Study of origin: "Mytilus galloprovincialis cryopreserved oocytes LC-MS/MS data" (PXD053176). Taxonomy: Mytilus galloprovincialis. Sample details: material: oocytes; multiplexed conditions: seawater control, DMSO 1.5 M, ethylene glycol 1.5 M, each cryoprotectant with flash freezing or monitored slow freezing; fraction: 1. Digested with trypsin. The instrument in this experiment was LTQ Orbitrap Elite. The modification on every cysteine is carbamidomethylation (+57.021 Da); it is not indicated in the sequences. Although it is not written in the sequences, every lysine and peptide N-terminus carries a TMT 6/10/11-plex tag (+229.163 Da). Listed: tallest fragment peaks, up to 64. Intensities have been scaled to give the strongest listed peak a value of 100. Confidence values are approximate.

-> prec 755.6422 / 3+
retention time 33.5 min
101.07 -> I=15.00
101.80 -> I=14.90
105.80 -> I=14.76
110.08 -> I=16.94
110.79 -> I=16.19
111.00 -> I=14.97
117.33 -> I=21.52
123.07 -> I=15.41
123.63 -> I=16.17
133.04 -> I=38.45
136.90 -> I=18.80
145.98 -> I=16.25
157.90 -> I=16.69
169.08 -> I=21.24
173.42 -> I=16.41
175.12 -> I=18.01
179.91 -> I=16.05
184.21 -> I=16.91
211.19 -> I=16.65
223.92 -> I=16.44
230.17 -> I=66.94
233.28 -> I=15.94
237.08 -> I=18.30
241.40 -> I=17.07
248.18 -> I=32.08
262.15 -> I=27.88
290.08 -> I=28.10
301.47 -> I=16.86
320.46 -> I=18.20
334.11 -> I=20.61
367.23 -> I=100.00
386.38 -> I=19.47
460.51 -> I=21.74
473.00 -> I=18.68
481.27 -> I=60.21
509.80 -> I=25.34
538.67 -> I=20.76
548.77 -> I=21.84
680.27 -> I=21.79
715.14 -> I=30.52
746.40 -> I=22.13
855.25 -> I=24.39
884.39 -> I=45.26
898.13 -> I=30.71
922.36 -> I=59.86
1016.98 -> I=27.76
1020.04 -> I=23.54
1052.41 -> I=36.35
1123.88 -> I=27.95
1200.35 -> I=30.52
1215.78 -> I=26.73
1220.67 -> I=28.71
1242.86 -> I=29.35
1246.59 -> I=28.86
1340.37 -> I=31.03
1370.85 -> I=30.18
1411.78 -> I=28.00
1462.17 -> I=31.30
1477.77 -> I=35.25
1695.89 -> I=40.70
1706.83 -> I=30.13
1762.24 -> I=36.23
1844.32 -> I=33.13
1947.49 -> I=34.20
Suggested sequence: HNCQDQSDEGGQCEESR (high)
Modified residues: only the fixed ones | Mass error: +1.2 ppm | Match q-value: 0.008 | Species: Mytilus galloprovincialis | Neutral mass: 2263.905 Da | Residues whose order the peaks leave open: C3-D5, Q6-E9, G10-Q12, C13-E15
What each peak is:
101.07  imm Q
133.04  imm C(cam)
175.12  y1
230.17  cleaved tag
262.15  y2
367.23  b1
481.27  b2
680.27  y5
884.39  b5
922.36  y8